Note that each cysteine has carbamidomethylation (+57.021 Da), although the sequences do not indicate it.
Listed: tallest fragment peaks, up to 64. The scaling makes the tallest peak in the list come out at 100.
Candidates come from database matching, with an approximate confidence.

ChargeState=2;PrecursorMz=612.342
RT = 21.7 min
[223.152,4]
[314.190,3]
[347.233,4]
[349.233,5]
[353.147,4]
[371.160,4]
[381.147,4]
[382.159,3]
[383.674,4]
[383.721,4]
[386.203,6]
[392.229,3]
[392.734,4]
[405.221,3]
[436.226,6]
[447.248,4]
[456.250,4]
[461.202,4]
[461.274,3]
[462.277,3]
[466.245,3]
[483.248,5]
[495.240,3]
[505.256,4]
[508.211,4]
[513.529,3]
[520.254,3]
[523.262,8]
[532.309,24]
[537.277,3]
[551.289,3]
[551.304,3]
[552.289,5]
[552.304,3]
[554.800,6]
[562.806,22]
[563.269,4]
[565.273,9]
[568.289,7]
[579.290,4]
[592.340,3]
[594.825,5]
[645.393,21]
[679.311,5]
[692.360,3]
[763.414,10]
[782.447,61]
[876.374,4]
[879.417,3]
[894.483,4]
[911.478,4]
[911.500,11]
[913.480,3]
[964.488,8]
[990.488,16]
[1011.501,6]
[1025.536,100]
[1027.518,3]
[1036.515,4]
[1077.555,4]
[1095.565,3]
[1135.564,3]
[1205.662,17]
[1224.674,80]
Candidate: VVNEHLANSLK
Reliability: almost certain
Backbone bonds with an ion: 10 of 10
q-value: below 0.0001
Measured neutral mass: 1222.669 Da
Interpreted peaks: 314.190: y6-H2O^2+; 347.233: y3; 386.203: internal LANS; 447.248: y8-H2O^2+; 456.250: y8^2+; 461.274: y4; 532.309: y5; 562.806: y10^2+; 579.290: b5; 645.393: y6; 692.360: b6; 763.414: b7; 782.447: y7; 894.483: y8-NH3; 911.500: y8; 964.488: b9; 1025.536: y9; 1077.555: b10

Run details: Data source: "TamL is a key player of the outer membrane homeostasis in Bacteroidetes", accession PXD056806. organism=Flavobacterium johnsoniae. The sample: medium: CYE medium. Digestion enzyme: trypsin. Data acquired on timsTOF Pro.